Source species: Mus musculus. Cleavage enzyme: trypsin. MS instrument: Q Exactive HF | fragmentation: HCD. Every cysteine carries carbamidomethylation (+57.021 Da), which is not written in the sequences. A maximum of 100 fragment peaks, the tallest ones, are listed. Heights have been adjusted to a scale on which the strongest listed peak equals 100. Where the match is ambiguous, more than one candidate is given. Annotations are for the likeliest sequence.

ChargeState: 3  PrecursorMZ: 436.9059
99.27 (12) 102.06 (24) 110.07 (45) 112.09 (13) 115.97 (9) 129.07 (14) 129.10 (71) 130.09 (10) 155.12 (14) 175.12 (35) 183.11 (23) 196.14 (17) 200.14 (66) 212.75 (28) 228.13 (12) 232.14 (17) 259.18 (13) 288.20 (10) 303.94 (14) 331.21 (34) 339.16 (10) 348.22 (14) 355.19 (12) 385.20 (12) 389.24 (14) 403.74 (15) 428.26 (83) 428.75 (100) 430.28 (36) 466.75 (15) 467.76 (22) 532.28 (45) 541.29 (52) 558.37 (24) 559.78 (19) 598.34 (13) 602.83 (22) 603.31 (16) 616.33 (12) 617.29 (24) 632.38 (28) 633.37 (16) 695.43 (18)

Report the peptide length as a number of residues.
It contains 11 residues.

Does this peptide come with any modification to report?
No modification to report.

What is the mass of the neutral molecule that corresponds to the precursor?
1307.696 Da = 3 × (m/z − 1.00728).

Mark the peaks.
175.12 -> y1 | 232.14 -> y2 | 331.21 -> y3 | 430.28 -> y4 | 558.37 -> y5 | 695.43 -> y6 | 348.22 -> y6++ | 541.29 -> y9++ | 228.13 -> b2 | 467.76 -> y8-H2O++ | 532.28 -> y9-H2O++ | 339.16 -> b3-H2O | 200.14 -> a2 | 102.06 -> imm E | 110.07 -> imm H | 112.09 -> imm R-NH3

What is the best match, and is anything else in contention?
* NLEEQHKVVGR	almost certain, 99%

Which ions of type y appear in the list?
y1, y2, y3, y4, y5, y6 and y9.

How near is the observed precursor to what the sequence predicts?
Since the calculated m/z is 436.9055, the error works out to +1.0 ppm.

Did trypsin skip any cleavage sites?
1 skipped, after K7.